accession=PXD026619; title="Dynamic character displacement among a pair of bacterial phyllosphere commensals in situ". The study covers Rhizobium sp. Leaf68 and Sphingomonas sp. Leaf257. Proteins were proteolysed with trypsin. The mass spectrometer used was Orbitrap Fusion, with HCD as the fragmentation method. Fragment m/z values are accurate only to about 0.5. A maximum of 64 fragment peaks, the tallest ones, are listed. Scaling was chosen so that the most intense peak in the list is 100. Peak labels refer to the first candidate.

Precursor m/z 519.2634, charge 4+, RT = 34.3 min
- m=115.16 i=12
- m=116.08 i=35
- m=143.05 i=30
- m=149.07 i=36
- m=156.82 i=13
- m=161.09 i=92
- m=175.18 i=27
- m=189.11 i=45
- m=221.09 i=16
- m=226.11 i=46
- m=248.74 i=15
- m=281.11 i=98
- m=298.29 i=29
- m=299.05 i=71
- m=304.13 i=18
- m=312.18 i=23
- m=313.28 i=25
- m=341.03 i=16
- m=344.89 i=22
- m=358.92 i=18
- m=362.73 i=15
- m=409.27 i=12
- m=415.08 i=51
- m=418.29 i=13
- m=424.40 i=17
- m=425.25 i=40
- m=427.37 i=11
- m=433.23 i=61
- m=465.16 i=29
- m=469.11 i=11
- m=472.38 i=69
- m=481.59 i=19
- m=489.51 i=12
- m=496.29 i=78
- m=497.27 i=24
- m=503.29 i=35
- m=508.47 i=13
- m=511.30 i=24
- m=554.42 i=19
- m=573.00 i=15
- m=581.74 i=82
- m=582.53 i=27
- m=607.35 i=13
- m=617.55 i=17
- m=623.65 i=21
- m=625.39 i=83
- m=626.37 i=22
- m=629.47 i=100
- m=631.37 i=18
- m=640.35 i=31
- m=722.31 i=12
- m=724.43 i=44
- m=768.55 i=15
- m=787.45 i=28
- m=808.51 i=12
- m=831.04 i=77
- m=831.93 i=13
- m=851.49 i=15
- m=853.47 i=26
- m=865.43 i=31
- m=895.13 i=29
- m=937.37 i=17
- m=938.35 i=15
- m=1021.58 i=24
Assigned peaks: 156.82: y2^2, 161.09: a2, 175.18: y1, 189.11: b2, 248.74: y4^2, 312.18: y2, 313.28: y5^2, 362.73: y6^2, 425.25: y3, 427.37: y7^2, 496.29: y4, 497.27: y4 isotope, 511.30: y9^2, 607.35: y5-H2O, 625.39: y5, 626.37: y5 isotope, 629.47: y17^3, 724.43: y6, 787.45: y14^2, 831.04: y15^2, 851.49: b8, 853.47: y7, 895.13: y16^2, 1021.58: y9
Best match: TSPQSPRPSDPAEVEALHR
ID confidence: confident
Formula: C87H140N28O31
Theoretical neutral mass: 2073.0239 Da
Backbone bonds with an ion: 13 of 18
Observed mass: 2073.024 Da